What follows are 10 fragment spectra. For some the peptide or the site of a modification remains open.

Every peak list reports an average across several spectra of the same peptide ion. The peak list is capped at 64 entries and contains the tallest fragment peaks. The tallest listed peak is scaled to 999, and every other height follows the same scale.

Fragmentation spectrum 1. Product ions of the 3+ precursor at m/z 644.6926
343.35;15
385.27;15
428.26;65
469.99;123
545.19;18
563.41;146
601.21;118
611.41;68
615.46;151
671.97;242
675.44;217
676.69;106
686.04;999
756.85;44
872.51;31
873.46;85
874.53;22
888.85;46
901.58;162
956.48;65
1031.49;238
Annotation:
b1: 343.35
b5-H2O²⁺: 428.26
a3: 615.46
y3: 675.44
b10²⁺: 686.04
b5: 873.46
b5 iso1: 874.53
y5: 901.58
b6-H2O: 956.48
b7: 1031.49
Putative peptide: [TMT6plex]-IHYETTGPEIWK[TMT6plex] - high, 90%
Modifications: a TMT 6/10/11-plex tag on the N-terminus and a TMT 6/10/11-plex tag on K12; Molecular formula: C85[13C]8H140N18[15N]2O24; Calculated monoisotopic mass: 1931.0558 Da; Taxon: Zea mays

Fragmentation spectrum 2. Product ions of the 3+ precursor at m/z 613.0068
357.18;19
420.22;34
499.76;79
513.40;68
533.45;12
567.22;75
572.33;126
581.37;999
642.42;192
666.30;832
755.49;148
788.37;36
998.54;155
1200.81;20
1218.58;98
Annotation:
y7²⁺: 420.22
b7²⁺: 499.76
b3: 513.40
b8-H2O²⁺: 572.33
b8²⁺: 581.37
b4: 642.42
b10²⁺: 666.30
b5: 755.49
b12²⁺: 788.37
b7: 998.54
b9: 1218.58
Putative peptide: [TMT6plex]-AVIELENYGLPFSR - high, 90%
Modifications: a TMT 6/10/11-plex tag on the N-terminus; Molecular formula: C82[13C]4H134N19[15N]O24; Calculated monoisotopic mass: 1835.9984 Da

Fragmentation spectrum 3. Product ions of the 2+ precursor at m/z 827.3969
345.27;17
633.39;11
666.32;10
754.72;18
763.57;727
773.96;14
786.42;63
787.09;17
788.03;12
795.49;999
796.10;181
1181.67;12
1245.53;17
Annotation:
b1: 345.27
b4: 666.32
Putative peptide: [TMT6plex]-DSSM[Oxidation]AGYM[Oxidation]SSK[TMT6plex] - low, 60%

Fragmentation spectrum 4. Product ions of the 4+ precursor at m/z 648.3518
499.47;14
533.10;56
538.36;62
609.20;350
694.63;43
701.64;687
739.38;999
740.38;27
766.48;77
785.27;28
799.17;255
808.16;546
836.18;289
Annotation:
b7²⁺: 538.36
b14³⁺: 609.20
y10²⁺: 694.63
b16³⁺: 701.64
b17³⁺: 739.38
y4: 766.48
b12-H2O²⁺ or b5: 799.17
b12²⁺: 808.16
Putative peptide: [TMT6plex]-GHVFEEM[Oxidation]QRPGTPLYNIK[TMT6plex] - high, 90%
Modifications: a TMT 6/10/11-plex tag on the N-terminus, oxidation on M7 and a TMT 6/10/11-plex tag on K18; Molecular formula: C111[13C]8H186N28[15N]2O32S; Calculated monoisotopic mass: 2589.3779 Da

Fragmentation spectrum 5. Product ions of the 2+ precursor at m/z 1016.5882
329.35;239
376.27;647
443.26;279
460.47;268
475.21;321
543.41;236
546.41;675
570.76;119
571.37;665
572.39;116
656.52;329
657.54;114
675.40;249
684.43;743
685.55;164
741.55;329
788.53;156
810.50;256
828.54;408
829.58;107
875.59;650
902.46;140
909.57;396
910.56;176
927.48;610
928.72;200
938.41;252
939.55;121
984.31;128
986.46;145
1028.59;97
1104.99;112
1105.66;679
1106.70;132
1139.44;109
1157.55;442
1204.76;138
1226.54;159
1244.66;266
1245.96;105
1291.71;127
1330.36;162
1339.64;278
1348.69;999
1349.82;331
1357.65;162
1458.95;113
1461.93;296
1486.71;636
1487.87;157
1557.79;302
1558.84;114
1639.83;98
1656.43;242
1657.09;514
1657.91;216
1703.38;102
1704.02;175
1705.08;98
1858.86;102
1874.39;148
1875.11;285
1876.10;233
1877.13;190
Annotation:
b1: 329.35
y1: 376.27
b2: 443.26
y2: 475.21
a3: 543.41
y3: 546.41
b3: 571.37
b3 iso1: 572.39
a4: 656.52
y4: 675.40
b4: 684.43
b4 iso1: 685.55
b5: 741.55
y5: 788.53
b6-H2O: 810.50
b6: 828.54
b6 iso1: 829.58
y6: 875.59
b7-H2O: 909.57
b7: 927.48
b8: 1028.59
y8: 1105.66
y8 iso1: 1106.70
b9: 1157.55
y9: 1204.76
b10-H2O: 1226.54
b10: 1244.66
y10: 1291.71
b11-H2O: 1339.64
y11: 1348.69
y11 iso1: 1349.82
b11: 1357.65
y12: 1461.93
b12: 1486.71
b12 iso1: 1487.87
b13: 1557.79
b13 iso1: 1558.84
b14-NH3: 1639.83
b14: 1657.09
b14 iso1: 1657.91
y14: 1704.02
y14 iso1: 1705.08
Putative peptide: [TMT6plex]-VNQIGSVTESIEAVK[TMT6plex] - very high, 99%
Modifications: a TMT 6/10/11-plex tag on the N-terminus and a TMT 6/10/11-plex tag on K15; Molecular formula: C83[13C]8H156N20[15N]2O29; Calculated monoisotopic mass: 2031.1618 Da; Taxon: Zea mays

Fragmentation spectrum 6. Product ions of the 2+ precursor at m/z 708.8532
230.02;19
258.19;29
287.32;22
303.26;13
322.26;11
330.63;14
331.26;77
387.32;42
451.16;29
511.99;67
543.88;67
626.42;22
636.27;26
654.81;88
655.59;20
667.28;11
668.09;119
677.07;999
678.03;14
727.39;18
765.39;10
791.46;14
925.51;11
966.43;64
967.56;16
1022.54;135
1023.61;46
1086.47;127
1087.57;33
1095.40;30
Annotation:
a1: 303.26
b1: 331.26
y6-H2O²⁺: 387.32
y3: 451.16
y9²⁺: 543.88
b4: 626.42
y5-NH3: 677.07
y5-NH3 iso1: 678.03
b7: 966.43
b7 iso1: 967.56
y9: 1086.47
y9 iso1: 1087.57
b8: 1095.40
Putative peptide: [TMT6plex]-TPPTPQDEM[Oxidation]R - high, 90%
Modifications: a TMT 6/10/11-plex tag on the N-terminus and oxidation on M9; Molecular formula: C56[13C]4H98N15[15N]O21S; Calculated monoisotopic mass: 1415.6918 Da

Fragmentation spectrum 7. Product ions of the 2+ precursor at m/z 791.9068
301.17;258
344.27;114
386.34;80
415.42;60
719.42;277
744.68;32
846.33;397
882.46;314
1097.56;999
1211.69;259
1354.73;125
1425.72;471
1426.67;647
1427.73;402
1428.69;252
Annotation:
b1: 301.17
a2: 344.27
y4-H2O: 386.34
y6: 719.42
y7: 882.46
y10: 1211.69
Putative peptide: [TMT6plex]-AADLTYWESAAR - high, 90%
Modifications: a TMT 6/10/11-plex tag on the N-terminus; Molecular formula: C68[13C]4H108N17[15N]O22; Calculated monoisotopic mass: 1581.7990 Da

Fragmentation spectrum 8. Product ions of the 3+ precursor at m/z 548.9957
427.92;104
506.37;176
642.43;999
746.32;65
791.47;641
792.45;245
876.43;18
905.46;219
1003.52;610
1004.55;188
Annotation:
y5²⁺: 427.92
y3: 642.43
b5: 791.47
b5 iso1: 792.45
b7: 1003.52
b7 iso1: 1004.55
Putative peptide: [TMT6plex]-LTAFELVHEK[TMT6plex] - low, 60%

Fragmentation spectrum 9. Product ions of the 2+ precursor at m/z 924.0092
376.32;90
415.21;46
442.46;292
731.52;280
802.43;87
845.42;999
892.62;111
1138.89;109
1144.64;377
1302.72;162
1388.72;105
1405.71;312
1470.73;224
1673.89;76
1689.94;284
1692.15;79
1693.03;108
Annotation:
y3-H2O: 415.21
b2: 442.46
y7: 845.42
y10: 1144.64
y12-NH3: 1388.72
y12: 1405.71
Putative peptide: [TMT6plex]-VLNFAIDDAILEER - low, 60%

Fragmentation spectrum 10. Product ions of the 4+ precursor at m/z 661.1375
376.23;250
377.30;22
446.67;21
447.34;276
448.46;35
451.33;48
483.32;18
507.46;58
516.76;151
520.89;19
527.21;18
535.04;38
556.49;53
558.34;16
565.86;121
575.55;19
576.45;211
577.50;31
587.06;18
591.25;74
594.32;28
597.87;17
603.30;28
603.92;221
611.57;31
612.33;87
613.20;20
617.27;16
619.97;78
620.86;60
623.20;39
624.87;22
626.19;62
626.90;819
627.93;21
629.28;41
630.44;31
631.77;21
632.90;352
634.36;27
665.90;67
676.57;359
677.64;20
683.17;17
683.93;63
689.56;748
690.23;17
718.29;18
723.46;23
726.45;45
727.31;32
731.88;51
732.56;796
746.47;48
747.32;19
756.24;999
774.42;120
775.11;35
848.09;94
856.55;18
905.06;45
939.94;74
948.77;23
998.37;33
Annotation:
y1: 376.23
y1 iso1: 377.30
y2: 447.34
y2 iso1: 448.46
b11³⁺: 516.76
b12³⁺: 565.86
y3: 576.45
y3 iso1: 577.50
b13³⁺: 603.92
b14³⁺: 632.90
b9²⁺: 676.57
b16³⁺: 689.56
b17³⁺: 732.56
y5: 746.47
y5 iso1: 747.32
b18³⁺: 756.24
b11²⁺: 774.42
b12²⁺: 848.09
b13²⁺: 905.06
b14²⁺: 948.77
Putative peptide: [TMT6plex]-K[TMT6plex]GGTEHLGLPVFNSVAEAK[TMT6plex] - very high, 99%
Modifications: a TMT 6/10/11-plex tag on the N-terminus, a TMT 6/10/11-plex tag on K1 and a TMT 6/10/11-plex tag on K19; Molecular formula: C111[13C]12H200N27[15N]3O33; Calculated monoisotopic mass: 2640.5208 Da

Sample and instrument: This one is from Zea mays. Fragmented using CID. Fragment m/z values are accurate only to about 0.5.